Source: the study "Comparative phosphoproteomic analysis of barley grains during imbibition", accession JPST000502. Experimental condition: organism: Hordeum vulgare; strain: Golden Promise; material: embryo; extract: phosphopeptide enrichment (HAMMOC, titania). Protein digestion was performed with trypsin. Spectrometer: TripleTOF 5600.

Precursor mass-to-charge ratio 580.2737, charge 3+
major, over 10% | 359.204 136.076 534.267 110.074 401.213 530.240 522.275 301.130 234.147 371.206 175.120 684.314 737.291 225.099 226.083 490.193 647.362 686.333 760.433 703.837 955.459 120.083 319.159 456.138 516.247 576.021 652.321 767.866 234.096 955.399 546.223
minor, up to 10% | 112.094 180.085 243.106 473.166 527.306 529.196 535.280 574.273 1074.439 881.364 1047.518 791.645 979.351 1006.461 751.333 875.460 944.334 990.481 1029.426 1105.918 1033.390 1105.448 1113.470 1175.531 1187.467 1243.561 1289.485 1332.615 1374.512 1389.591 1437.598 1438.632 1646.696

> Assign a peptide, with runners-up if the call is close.
1. QNYTGQGDDLIYHSK (0.99)

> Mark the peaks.
110.074 (immonium H), 136.076 (immonium Y), 225.099 (b2-H2O), 226.083 (b2-NH3), 234.147 (y2), 243.106 (b2), 371.206 (y3), 490.193 (b4-NH3), 516.247 (y4-H2O), 534.267 (y4), 546.223 (b5-H2O), 574.273 (parent-H2O+++), 647.362 (y5), 760.433 (y6), 875.460 (y7), 990.481 (y8), 1047.518 (y9), 1074.439 (b10-H2O)

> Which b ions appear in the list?
b2.

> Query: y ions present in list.
y2, y3, y4, y5, y6, y7, y8 and y9.

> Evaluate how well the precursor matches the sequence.
Theoretical m/z 580.2726; mass error +2.0 ppm.

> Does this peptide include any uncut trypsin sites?
The peptide contains none.